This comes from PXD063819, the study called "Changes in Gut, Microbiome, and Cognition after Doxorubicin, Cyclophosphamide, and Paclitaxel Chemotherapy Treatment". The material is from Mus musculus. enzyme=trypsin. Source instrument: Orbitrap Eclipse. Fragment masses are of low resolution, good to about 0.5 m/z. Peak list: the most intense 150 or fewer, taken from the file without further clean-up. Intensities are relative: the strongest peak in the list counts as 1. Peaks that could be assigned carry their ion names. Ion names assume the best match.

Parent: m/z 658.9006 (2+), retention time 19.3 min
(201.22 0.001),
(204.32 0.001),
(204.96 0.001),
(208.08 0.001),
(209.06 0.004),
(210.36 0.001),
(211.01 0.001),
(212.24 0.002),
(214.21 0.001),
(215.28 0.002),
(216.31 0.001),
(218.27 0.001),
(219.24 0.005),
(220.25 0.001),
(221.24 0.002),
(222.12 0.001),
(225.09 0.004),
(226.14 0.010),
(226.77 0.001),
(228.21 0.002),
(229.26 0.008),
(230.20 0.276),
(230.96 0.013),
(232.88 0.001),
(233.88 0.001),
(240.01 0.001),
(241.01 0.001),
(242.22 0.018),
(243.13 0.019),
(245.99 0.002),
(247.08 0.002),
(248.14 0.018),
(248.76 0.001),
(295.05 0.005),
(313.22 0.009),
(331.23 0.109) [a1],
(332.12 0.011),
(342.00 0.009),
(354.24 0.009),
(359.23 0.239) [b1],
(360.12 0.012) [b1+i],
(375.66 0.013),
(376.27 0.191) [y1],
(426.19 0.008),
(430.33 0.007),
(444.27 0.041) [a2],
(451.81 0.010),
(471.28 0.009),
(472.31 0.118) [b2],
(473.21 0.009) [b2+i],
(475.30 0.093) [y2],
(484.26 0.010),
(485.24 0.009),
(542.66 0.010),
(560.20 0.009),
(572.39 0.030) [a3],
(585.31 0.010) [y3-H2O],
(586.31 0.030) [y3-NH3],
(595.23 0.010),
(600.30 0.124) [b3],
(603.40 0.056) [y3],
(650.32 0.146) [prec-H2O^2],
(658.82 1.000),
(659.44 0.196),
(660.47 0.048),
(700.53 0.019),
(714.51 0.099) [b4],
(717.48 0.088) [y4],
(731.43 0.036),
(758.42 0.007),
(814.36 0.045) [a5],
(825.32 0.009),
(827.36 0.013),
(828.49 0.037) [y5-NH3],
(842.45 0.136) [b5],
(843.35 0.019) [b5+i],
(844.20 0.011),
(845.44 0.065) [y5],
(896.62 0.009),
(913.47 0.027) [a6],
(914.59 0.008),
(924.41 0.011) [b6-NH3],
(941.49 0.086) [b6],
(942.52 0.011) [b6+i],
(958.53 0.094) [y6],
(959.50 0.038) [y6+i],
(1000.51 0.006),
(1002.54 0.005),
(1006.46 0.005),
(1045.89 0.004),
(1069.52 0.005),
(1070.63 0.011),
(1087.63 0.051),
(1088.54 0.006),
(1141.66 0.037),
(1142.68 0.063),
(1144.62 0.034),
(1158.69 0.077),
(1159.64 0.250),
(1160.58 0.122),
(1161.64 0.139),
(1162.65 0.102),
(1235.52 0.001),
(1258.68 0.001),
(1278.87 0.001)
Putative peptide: (tmt)-ELQNQVK(tmt) (99%)
PTMs: a TMT 6/10/11-plex tag on the N-terminus and a TMT 6/10/11-plex tag on K7
Elemental formula: C52[13C]8H103N13[15N]2O17
Error: +0.1 ppm
Matched intensity: 41%
Bonds covered: 6 of 6
Protein: Keratin, type I cytoskeletal 20 (Krt20, Q9D312)
Residues: 133-139
Protein's organism: Mus musculus